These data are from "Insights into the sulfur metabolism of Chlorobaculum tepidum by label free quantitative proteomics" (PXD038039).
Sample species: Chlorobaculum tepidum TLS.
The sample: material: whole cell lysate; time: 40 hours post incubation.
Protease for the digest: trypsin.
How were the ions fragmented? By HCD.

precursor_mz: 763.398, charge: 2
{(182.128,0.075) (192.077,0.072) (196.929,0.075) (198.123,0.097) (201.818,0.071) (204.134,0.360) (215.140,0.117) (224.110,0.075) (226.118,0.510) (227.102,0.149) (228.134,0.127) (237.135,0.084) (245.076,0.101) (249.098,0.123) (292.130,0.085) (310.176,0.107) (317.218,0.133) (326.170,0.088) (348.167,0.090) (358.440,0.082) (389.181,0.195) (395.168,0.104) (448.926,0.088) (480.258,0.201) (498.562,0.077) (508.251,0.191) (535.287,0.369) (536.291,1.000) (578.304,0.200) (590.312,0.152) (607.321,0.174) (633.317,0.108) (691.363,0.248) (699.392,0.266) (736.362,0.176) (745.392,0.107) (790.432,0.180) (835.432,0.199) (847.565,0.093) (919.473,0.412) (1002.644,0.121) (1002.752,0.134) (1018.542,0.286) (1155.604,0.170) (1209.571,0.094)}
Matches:
#1 IEQHVEVTGSELGK: 0.99
Modified residues: none
Molecular formula: C65H108N18O24
Bond coverage: 8 of 13
Taxon: Chlorobaculum tepidum
Residues whose order the peaks leave open: I1-Q3, G9-E11, G13-K14
Matched peaks:
y2: 204.134
a2: 215.140
internal HV: 237.135
y3: 317.218
internal EQH: 395.168
a4: 480.258
b4: 508.251
y11++: 578.304
y6: 590.312
b5: 607.321
y7: 691.363
b6: 736.362
y8: 790.432
b7: 835.432
y9: 919.473
y10: 1018.542
y11: 1155.604
b11: 1209.571